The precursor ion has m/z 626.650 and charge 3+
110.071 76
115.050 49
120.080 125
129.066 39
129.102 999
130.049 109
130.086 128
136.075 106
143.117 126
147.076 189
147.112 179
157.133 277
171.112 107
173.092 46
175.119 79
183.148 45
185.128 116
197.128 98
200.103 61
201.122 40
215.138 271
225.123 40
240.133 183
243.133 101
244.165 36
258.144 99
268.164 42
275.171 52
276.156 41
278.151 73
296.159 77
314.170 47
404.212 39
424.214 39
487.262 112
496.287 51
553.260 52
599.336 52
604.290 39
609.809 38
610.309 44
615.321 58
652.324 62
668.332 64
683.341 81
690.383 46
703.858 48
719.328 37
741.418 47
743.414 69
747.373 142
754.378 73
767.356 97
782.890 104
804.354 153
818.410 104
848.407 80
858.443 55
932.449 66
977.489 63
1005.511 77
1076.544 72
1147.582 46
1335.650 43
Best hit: ELAAGAFGTKKPNADEMK [99%]
Formula: C81H132N22O27S; Protein: Helicase-like transcription factor (HLTF, Q14527); Organism: Homo sapiens; Neutral mass: 1876.928 Da
Fragment assignments: 129.102 (y1-H2O), 215.138 (a2), 147.112 (y1), 804.354 (y7), 747.373 (y14++), 130.086 (y1-NH3), 120.080 (imm F), 782.890 (y15++), 243.133 (b2), 683.341 (y12++), 296.159 (b3-H2O), 278.151 (y2), 932.449 (y8), 200.103 (internal-AAG), 314.170 (b3), 610.309 (y11++ isotope), 225.123 (b2-H2O), 424.214 (b5-H2O), 609.809 (y11++)

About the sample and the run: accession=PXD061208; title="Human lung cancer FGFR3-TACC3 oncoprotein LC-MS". Derived from Homo sapiens. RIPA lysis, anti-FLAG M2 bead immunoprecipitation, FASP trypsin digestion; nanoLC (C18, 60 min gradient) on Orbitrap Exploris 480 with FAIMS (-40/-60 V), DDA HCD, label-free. The digest was prepared with trypsin. MS2 spectra: HCD, acquired on Orbitrap Exploris 480.